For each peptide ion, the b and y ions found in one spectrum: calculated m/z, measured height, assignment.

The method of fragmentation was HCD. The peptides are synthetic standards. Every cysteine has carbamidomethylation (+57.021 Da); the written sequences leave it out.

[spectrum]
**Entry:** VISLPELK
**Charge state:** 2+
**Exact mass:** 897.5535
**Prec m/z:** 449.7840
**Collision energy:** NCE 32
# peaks
147.113	400 <y1>;
213.160	2000 <b2>;
260.197	3000 <y2>;
300.192	400 <b3>;
389.239	300 <y3>;
486.292	10000 <y4>;
599.376	700 <y5>;
686.408	7798 <y6>;
799.492	1100 <y7>

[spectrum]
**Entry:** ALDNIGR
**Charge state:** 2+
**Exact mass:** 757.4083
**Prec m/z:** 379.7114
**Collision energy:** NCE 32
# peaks
175.119	1200 <y1>;
185.128	1300 <b2>;
232.140	1400 <y2>;
300.155	200 <b3>;
345.224	900 <y3>;
459.267	4399 <y4>;
574.294	10000 <y5>;
687.378	700 <y6>

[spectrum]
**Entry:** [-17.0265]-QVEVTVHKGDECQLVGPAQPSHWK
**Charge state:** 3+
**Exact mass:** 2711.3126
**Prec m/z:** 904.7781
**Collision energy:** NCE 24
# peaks
147.113	400 <y1>;
333.192	700 <y2>;
340.150	1200 <b3>;
439.219	1400 <b4>;
475.746	1200 <y8++>;
504.257	1700 <y9++>;
540.266	1200 <b5>;
553.791	1100 <y10++>;
610.333	500 <y11++>;
654.336	3101 <y5>;
747.338	2400 <b13++>;
776.394	700 <b7>;
803.880	4500 <b14++>;
818.899	600 <y14++>;
853.414	4399 <b15++>;
881.925	1899 <b16++>;
950.484	4600 <y8>;
1007.506	10000 <y9>;
1029.999	1300 <b19++>;
1037.500	1899 <y18++>;
1106.574	4199 <y10>;
1137.558	1100 <y20++>;
1190.571	700 <b22++>

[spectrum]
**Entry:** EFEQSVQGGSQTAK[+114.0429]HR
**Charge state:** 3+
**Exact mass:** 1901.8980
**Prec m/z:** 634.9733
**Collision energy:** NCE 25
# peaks
175.119	200 <y1>;
277.118	1200 <b2>;
312.178	400 <y2>;
313.180	100 <y4++>;
363.704	100 <y5++>;
406.161	400 <b3>;
471.249	200 <y7++>;
499.760	600 <y8++>;
528.271	4800 <y9++>;
534.219	100 <b4>;
554.316	300 <y3>;
592.300	6001 <y10++>;
621.251	200 <b5>;
625.353	400 <y4>;
641.834	5000 <y11++>;
685.350	10000 <y12++>;
720.320	200 <b6>;
726.401	300 <y5>;
749.379	4399 <y13++>;
796.371	900 <b14++>;
813.901	5298 <y14++>;
887.435	200 <y15++>;
998.513	100 <y8>;
1055.534	400 <y9>;
1183.593	200 <y10>

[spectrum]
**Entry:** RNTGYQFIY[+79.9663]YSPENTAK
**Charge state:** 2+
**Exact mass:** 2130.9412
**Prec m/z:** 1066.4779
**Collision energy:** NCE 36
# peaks
147.113	6699 <y1>;
218.150	6401 <y2>;
271.151	2300 <b2>;
319.198	6699 <y3>;
372.199	1400 <b3>;
429.220	1000 <b4>;
433.241	5898 <y4>;
562.283	600 <y5>;
592.284	3301 <b5>;
612.266	1801 <b9++>;
659.336	9800 <y6>;
720.342	7300 <b6>;
746.368	3701 <y7>;
867.411	6401 <b7>;
909.431	1600 <y8>;
980.495	10000 <b8>;
1152.461	1100 <y9>;
1223.525	4299 <b9>;
1386.588	2300 <b10>;
1473.620	2000 <b11>;
1699.715	600 <b13>